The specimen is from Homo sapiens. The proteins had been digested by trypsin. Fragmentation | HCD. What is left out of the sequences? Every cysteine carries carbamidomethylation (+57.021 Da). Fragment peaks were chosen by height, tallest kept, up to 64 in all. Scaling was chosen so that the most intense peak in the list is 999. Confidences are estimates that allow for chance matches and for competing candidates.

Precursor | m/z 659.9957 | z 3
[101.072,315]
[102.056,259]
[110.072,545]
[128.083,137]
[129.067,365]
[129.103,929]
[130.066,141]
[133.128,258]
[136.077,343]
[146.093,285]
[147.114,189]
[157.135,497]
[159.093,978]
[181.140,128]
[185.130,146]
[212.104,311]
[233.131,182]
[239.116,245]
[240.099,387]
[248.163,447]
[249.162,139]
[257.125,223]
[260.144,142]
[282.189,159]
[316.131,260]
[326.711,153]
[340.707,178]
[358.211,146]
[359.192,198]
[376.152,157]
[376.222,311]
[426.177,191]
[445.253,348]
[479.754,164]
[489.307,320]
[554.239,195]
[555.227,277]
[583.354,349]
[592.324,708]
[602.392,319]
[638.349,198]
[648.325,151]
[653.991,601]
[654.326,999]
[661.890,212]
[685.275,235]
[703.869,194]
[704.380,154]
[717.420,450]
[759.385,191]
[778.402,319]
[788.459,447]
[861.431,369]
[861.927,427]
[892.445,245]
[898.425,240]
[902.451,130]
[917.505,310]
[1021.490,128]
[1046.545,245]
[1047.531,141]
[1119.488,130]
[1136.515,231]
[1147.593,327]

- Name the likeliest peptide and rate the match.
  QQWEMKTEEADLLQTK
Posterior probability: 99%
Competing matches: nothing close

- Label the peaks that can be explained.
  a1 = 101.072 | imm E = 102.056 | y1-H2O = 129.103 | y1 = 147.114 | imm W = 159.093 | b2-H2O = 239.116 | b2-NH3 = 240.099 | y2 = 248.163 | b2 = 257.125 | MK internal = 260.144 | WE internal = 316.131 | y3-H2O = 358.211 | y3-NH3 = 359.192 | y3 = 376.222 | b3-NH3 = 426.177 | y4 = 489.307 | b4-H2O = 554.239 | b4-NH3 = 555.227 | y5 = 602.392 | y11(2+) = 638.349 | parent-H2O(3+) = 653.991 | parent-NH3(3+) = 654.326 | b5-H2O = 685.275 | y12(2+) = 703.869 | y6 = 717.420 | y13-H2O(2+) = 759.385 | y7 = 788.459 | y14(2+) = 861.431 | y14(2+) isotope = 861.927 | y8 = 917.505 | y9 = 1046.545 | y10 = 1147.593

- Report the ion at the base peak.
  The peak at m/z 654.326 is the ion parent-NH3(3+), which here means the whole peptide after loss of ammonia.

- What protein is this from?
  Structural maintenance of chromosomes protein 2 (SMC2, O95347), residues 717 to 732.